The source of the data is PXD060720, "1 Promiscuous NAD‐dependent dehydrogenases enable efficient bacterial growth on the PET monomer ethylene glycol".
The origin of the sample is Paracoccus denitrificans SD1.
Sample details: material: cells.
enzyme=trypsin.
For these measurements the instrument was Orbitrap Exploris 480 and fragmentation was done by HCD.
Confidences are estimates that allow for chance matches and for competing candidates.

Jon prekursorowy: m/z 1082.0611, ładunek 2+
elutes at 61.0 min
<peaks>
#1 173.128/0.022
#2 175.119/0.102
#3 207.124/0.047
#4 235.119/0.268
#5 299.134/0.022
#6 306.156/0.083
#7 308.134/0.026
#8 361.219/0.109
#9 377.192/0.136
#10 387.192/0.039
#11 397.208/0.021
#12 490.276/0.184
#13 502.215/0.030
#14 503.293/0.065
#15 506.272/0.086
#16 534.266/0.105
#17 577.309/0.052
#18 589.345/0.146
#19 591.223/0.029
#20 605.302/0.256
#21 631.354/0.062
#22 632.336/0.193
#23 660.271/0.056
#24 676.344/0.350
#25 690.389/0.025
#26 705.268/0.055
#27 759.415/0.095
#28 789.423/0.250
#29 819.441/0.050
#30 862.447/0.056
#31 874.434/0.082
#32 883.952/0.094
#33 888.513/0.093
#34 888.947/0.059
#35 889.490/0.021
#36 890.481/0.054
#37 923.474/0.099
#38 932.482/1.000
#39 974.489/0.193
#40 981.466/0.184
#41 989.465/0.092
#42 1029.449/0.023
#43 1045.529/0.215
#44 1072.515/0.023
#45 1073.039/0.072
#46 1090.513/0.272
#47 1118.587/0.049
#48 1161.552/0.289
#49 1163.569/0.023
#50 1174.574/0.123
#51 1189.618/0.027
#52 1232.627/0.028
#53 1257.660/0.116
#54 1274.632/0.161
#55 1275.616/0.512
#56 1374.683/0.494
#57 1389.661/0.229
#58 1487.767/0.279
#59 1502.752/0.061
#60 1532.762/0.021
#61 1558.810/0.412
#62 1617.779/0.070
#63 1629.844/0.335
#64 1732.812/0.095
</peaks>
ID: ALDPHAAIVTEAGGLDEGGTLR (prob. 90%)
Modifications: none
Molecular formula: C92H151N27O33
Monoisotopic mass: 2162.0968 Da
Precursor mass error: +5.0 ppm
Explained intensity: 70%
Cleavages seen: 13 of 21
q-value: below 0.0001
Source protein: Binding-protein-dependent transport systems inner membrane component (Pden_2150, A1B3Z8)
Organism: Paracoccus denitrificans
Order not shown by the fragments: A1-D3, G13-D16, G18-L21
Fragment ions:
y1	175.119
y5	503.293
y6	632.336
y10	974.489
y11	1045.529
y12	1174.574
y13	1275.616
y14	1374.683
y15	1487.767
y16	1558.810
y17	1629.844
y18 2+	883.952
y19 2+	932.482
b4	397.208
b5	534.266
b6	605.302
b7	676.344
b8	789.423
b11	1118.587
b12	1189.618
y19-H2O 2+	923.474
a5	506.272
a6	577.309
precursor-H2O 2+	1073.039
internal-PH-CO	207.124
internal-PH	235.119
internal-PHA	306.156
internal-PHAA	377.192
internal-PHAAI	490.276
internal-PHAAIV	589.345
Likely also present: ASTGLDDLDLATDDQGNVSVR, charge 2, m/z 1081.52; its peaks: y3 361.219, y6 631.354, y7 759.415, y8 874.434, y9 989.465, b11 1072.515, y10 1090.513, y11 1161.552, y12 1274.632, y13 1389.661, y14 1502.752, y15 1617.779